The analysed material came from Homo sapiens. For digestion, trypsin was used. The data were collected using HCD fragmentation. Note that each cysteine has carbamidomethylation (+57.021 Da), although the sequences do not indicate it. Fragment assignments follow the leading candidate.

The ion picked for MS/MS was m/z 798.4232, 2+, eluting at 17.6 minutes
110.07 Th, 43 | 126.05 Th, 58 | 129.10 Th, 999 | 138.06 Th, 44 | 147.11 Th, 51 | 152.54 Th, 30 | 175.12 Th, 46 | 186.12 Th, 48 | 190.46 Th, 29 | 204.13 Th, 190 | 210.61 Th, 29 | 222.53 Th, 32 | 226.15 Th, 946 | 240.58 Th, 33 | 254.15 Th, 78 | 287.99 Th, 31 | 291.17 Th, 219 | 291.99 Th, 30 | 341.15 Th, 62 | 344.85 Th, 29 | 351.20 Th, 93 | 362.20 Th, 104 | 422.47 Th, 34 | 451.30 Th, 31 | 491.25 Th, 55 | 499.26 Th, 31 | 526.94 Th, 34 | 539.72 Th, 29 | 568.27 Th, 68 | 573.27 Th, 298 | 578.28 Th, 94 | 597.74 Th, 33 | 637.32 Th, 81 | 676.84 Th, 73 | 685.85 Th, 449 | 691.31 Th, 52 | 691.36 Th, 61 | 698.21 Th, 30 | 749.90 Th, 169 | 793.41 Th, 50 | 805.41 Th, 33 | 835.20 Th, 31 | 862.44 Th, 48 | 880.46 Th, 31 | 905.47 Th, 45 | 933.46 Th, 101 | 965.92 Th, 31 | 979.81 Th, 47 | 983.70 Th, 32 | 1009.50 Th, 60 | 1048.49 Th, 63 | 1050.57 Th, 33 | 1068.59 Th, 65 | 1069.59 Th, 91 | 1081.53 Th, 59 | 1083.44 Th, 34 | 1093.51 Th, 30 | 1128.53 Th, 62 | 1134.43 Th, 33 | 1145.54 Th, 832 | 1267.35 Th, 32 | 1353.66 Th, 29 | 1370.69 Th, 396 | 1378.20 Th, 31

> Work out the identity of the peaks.
147.11 → y1 +K
204.13 → y2 +G
291.17 → y3 +S
362.20 → y4 +A
491.25 → y5 +E
578.28 → y6 +S
691.36 → y7 +L
805.41 → y8 +N
933.46 → y9 +Q
1048.49 → y10 +N[Deamidated]
1145.54 → y11 +P
573.27 → y11^2+
637.32 → y12^2+ +K
1370.69 → y13 +P
685.85 → y13^2+
749.90 → y14^2+ +K
226.15 → b2 +PK
451.30 → b4 +PK
129.10 → y1-H2O
186.12 → y2-H2O
1353.66 → y13-NH3
676.84 → y13-H2O^2+
341.15 → PN[Deamidated]Q internal
568.27 → PN[Deamidated]QNL internal

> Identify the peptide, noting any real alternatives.
PKPKPN[Deamidated]QNLSEASGK
Certainty: 90%
Alternative assignments: PKPKPNQ[Deamidated]NLSEASGK, 5%

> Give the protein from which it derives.
Synaptopodin (SYNPO, Q8N3V7), residues 709 to 723.

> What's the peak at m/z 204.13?
mz=204.13; ion=y2; description=the last 2 residues (GK), charge 1+

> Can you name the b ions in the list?
b2 and b4.

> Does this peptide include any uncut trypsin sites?
None present.